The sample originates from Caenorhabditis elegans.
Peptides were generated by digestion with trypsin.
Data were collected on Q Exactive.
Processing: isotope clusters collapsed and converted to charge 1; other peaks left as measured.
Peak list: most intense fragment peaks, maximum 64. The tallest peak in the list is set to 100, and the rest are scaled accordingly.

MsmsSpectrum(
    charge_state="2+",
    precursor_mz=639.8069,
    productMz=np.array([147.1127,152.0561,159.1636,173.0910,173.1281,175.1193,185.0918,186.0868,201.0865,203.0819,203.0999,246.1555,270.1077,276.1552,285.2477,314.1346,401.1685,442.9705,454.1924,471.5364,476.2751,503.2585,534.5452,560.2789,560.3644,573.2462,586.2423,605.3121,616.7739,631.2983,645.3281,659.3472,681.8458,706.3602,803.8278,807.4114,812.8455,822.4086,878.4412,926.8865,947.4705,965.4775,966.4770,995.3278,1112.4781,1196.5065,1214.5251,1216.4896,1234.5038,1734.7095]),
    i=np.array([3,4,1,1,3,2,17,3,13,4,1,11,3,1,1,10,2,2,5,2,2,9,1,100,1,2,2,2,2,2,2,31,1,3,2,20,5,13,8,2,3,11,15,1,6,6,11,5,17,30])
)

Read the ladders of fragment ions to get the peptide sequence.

Converting the precursor at m/z 639.8069 (2+) to neutral mass gives 1277.599 Da.

Beginning at water plus a proton (19.018), read the y ions from the C-terminus:
y1 147.1127: +128.0949 = K
y2 276.1552: +129.0425 = E
y4 476.2751: +200.1199 = possibly L/I + S, or T + V
y5 605.3121: +129.0370 = E
y6 706.3602: +101.0481 = T
y7 807.4114: +101.0512 = T
y8 878.4412: +71.0298 = A
y9 965.4775: +87.0363 = S
What is left from the last y ion to MH+: 313.13 = a gap that this step does not resolve

b series, read from the N-terminus, starting from a proton (1.007):
b2 185.0918: +184.0845 = possibly P + S
b3 314.1346: +129.0428 = E
b4 401.1685: +87.0339 = S
b6 573.2462: +172.0777 = possibly A + T

These singly charged ions give only part of the sequence: {184.0845}ESATTE{200.1199}EK.

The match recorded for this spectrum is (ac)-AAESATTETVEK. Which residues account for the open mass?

184.0845 Da is (ac)-AA, whose residues add up to 184.085.
200.1199 Da is TV, whose residues add up to 200.116.
Peptide mass: 1277.599 Da (calculated).

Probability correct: 0.99
Peak identities:
| m/z | ion |
|---|---|
| 147.1127 | y1 +K |
| 276.1552 | y2 +E |
| 476.2751 | y4 +TV |
| 605.3121 | y5 +E |
| 706.3602 | y6 +T |
| 807.4114 | y7 +T |
| 878.4412 | y8 +A |
| 965.4775 | y9 +S |
| 185.0918 | b2 +(ac)-AA |
| 314.1346 | b3 +E |
| 401.1685 | b4 +S |
| 573.2462 | b6 +AT |
| 947.4705 | y9-H2O |
| 454.1924 | b5-H2O |
| 631.2983 | p-NH3(2+) |